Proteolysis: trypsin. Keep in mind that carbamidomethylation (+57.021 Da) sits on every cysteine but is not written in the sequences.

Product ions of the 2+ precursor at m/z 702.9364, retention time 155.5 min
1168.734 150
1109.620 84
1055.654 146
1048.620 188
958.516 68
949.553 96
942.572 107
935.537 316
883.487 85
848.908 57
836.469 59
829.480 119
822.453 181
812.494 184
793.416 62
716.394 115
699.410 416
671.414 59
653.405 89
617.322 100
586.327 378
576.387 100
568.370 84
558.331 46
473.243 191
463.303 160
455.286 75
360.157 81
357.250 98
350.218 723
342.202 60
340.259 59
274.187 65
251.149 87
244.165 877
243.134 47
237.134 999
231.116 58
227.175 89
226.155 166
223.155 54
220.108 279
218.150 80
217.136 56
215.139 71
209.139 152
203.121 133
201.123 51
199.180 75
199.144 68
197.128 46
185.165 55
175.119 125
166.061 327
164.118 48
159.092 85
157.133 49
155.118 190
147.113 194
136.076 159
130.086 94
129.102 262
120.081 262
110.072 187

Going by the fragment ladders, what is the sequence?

The precursor appears at m/z 702.9364 with charge 2+; its neutral mass is 1403.858 Da.

The y series goes from the C-terminus, and its starting value is water plus a proton (19.018):
y1 147.113: +128.095 = K
y2 244.165: +97.052 = P
y3 357.250: +113.085 = L/I
y ion 829.480: +472.230 = a gap, not read here
y ion 942.572: +113.092 = L/I
y ion 1055.654: +113.082 = L/I
y ion 1168.734: +113.080 = L/I
Delta (MH+ - last y): 236.13 = possibly H + V (order not shown)

b-ion series, N-terminus onward, starting at 1.007 (a proton):
b2 237.134: +236.127 = possibly H + V (order not shown)
b3 350.218: +113.084 = L/I
b4 463.303: +113.085 = L/I
b5 576.387: +113.084 = L/I
b7 822.453: +246.066 = possibly D + M (order not shown)
b8 935.537: +113.084 = L/I
b9 1048.620: +113.083 = L/I
Remainder from the last b ion to MH+ minus water: 338.23 = a gap, not read here

Sequence with mass gaps: {236.127}LLL{246.066}LLLPK. Mass does not tell L from I, so L stands for either.

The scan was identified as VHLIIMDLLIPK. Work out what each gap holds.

236.127: VH, 236.127 by calculation
246.066: MD, 246.067 by calculation
Total: 1403.857 Da calculated, 1403.858 Da from the precursor.

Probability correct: 99%
Peak identities: b2 (237.134), y2 (244.165), b3 (350.218), b8 (935.537), y1-H2O (129.102), y1 (147.113), int IIMD (473.243), b9 (1048.620), H immonium (110.072), b7 (822.453), y2-H2O (226.155), b4 (463.303), a2 (209.139), y10 (1168.734), y9 (1055.654), y7 (829.480), y8 (942.572), b5 (576.387), y3 (357.250), y1-NH3 (130.086), y11(2+) (653.405), int LI (227.175), int HL (251.149), int IMD (360.157), int DLLI (455.286), int LI-CO (199.180), int DLL (342.202), int LII (340.259), int HL-CO (223.155)